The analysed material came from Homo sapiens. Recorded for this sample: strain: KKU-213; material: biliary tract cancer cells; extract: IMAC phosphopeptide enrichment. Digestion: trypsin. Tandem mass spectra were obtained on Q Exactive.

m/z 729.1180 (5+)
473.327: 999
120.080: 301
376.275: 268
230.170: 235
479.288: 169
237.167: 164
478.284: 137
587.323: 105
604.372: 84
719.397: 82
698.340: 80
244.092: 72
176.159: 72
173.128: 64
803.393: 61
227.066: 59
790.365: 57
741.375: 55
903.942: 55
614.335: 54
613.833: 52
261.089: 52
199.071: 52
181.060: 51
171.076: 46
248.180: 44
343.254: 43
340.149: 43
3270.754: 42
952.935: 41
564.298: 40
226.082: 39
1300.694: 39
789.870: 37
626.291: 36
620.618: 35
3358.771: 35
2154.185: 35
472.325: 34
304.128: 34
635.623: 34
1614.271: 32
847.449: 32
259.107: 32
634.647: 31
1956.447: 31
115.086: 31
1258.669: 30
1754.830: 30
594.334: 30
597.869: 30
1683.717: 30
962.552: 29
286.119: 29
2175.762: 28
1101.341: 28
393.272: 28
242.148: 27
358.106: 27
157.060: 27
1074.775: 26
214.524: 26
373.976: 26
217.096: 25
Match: (tmt)-LEDSEVRS(ph)VAS(ph)NQSEMEFS(ph)SLQDMPK(tmt)
Est. probability: 25%
Could also be: (tmt)-LEDSEVRS(ph)VAS(ph)NQSEMEFSS(ph)LQDMPK(tmt) [25%]; (tmt)-LEDSEVRS(ph)VAS(ph)NQS(ph)EMEFSSLQDMPK(tmt) [25%]; something unlisted [25%]
The site of the modification is ambiguous.
Neutral mass: 3640.554 Da
Identified fragments (best match): 376.28 y1 | 473.33 y2 | 237.17 y2++ | 604.37 y3 | 719.40 y4 | 847.45 y5 | 343.25 b1 | 587.32 b3 | 803.39 b5 | 698.34 b10++ | 564.30 b8-H3PO4++ | 613.83 b9-H3PO4++ | 789.87 b12-H3PO4++ | 242.15 internal LQ | 244.09 internal QD | 261.09 internal EM | 120.08 Imm-F | 230.17 whole tag | 614.34 b9-H3PO4++ 13C